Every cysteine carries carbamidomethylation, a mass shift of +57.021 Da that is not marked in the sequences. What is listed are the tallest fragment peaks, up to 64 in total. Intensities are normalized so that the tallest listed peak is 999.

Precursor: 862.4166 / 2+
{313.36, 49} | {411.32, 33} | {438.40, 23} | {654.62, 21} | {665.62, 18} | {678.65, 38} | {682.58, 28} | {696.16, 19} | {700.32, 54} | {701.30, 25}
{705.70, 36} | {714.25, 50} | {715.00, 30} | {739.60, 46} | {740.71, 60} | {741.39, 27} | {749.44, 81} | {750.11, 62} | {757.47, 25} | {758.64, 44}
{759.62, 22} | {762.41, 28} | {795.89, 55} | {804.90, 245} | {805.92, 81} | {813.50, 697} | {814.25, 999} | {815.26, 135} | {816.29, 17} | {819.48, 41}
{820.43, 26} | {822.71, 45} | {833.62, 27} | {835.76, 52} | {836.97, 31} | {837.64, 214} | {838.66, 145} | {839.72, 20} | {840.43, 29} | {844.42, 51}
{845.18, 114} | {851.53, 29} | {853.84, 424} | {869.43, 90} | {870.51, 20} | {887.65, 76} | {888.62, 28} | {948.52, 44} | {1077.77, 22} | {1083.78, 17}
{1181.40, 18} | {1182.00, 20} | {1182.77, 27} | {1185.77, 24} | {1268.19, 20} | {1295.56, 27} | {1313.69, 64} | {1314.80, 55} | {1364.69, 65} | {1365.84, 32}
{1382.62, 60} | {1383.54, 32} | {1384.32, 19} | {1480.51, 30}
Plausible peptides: {"ILAASSSQEPSNKS[Phospho]PK": "firm, 98%"}
Molecular formula: C69H119N20O29P | Mass error: -0.2 ppm | Backbone bonds with an ion: 7 of 15 | Measured neutral mass: 1722.819 Da
Peak identities: 411.32 y3, 837.64 y7, 678.65 y12++, 714.25 y13++, 749.44 y14++, 758.64 b8, 887.65 b9, 1185.77 b12, 1313.69 b13, 313.36 y3-H3PO4, 739.60 y7-H3PO4, 819.48 y7-H2O, 948.52 y8-H2O, 1077.77 y9-NH3, 1083.78 y10-H3PO4, 438.40 b5-H2O, 869.43 b9-H2O, 813.50 precursor-H3PO4++, 853.84 precursor-H2O++, 759.62 b8 13C, 820.43 y7-H2O 13C, 838.66 y7 13C, 888.62 b9 13C, 1314.80 b13 13C

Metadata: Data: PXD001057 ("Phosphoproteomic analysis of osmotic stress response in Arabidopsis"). Material from Arabidopsis thaliana was analysed. The sample: strain: Columbia-0; genotype: wild type; time: 10 d growth, 5 min treatment; medium: modified Murashige and Skoog liquid medium with 1% sucrose; extract: soluble fraction, phosphopeptides enriched by TiO2; fraction: SCX fraction 8. Run on LTQ Orbitrap. Expect fragment mass errors of up to 0.5 m/z.